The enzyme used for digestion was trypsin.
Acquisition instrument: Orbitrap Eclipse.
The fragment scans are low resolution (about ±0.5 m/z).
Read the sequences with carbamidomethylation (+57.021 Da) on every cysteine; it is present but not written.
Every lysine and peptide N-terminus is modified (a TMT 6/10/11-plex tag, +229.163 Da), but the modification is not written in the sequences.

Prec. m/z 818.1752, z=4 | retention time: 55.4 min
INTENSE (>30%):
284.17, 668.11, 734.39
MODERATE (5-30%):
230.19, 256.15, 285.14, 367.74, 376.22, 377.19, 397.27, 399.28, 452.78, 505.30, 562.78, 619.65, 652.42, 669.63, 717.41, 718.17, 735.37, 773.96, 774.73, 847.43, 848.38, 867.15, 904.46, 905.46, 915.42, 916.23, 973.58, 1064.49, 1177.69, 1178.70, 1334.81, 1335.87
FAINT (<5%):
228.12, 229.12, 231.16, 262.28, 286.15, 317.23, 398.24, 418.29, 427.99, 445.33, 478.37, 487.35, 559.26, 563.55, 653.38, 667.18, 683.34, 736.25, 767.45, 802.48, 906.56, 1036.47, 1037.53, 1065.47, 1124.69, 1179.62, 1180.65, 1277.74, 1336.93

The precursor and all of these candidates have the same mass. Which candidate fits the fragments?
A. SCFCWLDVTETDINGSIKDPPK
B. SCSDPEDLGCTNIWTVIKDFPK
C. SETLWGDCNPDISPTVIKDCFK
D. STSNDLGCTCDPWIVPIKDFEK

D, that is, STSNDLGCTCDPWIVPIKDFEK.

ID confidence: very strong
What each peak is: {"317.23": "b1", "376.22": "y1", "418.29": "b2", "619.65": "y6²⁺", "652.42": "y3", "653.38": "y3+i", "668.11": "y7²⁺", "717.41": "y8²⁺ or b5-NH3", "734.39": "b5", "735.37": "b5+i", "767.45": "y4", "773.96": "y9²⁺", "847.43": "b6", "848.38": "b6+i", "867.15": "y10²⁺", "904.46": "b7", "905.46": "b7+i", "915.42": "y11²⁺", "1036.47": "a8", "1064.49": "b8", "1065.47": "b8+i", "1124.69": "y5", "1334.81": "y7", "1335.87": "y7+i"}